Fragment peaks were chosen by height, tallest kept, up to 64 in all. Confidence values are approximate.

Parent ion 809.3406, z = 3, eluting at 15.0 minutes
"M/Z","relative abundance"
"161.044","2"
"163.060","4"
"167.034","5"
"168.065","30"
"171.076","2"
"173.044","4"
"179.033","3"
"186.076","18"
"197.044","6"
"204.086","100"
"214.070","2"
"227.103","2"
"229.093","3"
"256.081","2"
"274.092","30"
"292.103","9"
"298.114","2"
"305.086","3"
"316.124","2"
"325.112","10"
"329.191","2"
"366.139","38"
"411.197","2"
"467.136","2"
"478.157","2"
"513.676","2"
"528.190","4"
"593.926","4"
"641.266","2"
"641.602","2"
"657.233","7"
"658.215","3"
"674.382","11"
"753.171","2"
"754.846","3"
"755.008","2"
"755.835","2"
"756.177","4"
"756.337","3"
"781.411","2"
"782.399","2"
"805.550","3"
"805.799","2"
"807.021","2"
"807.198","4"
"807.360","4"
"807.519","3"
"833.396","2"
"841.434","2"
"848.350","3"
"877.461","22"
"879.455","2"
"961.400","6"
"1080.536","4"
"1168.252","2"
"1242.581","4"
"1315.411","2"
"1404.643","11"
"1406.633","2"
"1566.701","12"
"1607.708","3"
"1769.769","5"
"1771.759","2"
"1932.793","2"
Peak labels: none made
First choice: no peptide assigned
Neutral mass: 2425.000 Da

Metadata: Protease used: trypsin. The peptide ions were fragmented by HCD.